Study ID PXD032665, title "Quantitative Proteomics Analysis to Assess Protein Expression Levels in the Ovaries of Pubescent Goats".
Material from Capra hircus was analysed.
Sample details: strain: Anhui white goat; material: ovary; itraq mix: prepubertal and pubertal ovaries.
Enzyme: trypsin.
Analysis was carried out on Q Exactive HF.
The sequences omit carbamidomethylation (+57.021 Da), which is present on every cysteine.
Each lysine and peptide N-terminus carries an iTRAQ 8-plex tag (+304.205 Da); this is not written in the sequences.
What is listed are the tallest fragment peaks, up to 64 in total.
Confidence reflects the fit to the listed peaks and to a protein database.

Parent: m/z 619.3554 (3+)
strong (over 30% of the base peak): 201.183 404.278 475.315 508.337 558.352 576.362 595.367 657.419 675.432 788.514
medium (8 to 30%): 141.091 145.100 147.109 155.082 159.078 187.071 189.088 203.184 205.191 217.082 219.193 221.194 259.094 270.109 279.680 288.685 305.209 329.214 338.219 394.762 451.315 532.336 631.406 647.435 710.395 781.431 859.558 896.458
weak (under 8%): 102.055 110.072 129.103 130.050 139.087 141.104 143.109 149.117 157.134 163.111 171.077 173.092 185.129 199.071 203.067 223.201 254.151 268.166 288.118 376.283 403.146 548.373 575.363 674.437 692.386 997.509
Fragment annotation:
451.315 y1 +K
508.337 y2 +G
595.367 y3 +S
710.395 y4 +D
781.431 y5 +A
896.458 y6 +D
997.509 y7 +T
404.278 b1 +V
475.315 b2 +A
576.362 b3 +T
675.432 b4 +V
788.514 b5 +L
859.558 b6 +A
692.386 y4-H2O
558.352 b3-H2O
657.419 b4-H2O
376.283 a1
548.373 a3
647.435 a4
155.082 AT-H2O internal
157.134 LA-CO internal
173.092 AT internal
185.129 LA internal
187.071 DA internal
189.088 TD-CO internal
199.071 TD-H2O internal
217.082 TD internal
270.109 ATD-H2O internal
288.118 ATD internal
403.146 TDAD internal
305.209 whole tag
Plausible peptides:
* VATVLATDADSGK: 0.99
Modified residues: only the fixed ones | Monoisotopic mass: 1855.0512 Da | Explained intensity: 67% | Bonds covered: 12 of 12 | Neutral mass: 1855.044 Da | Order not fixed by the main ion series: none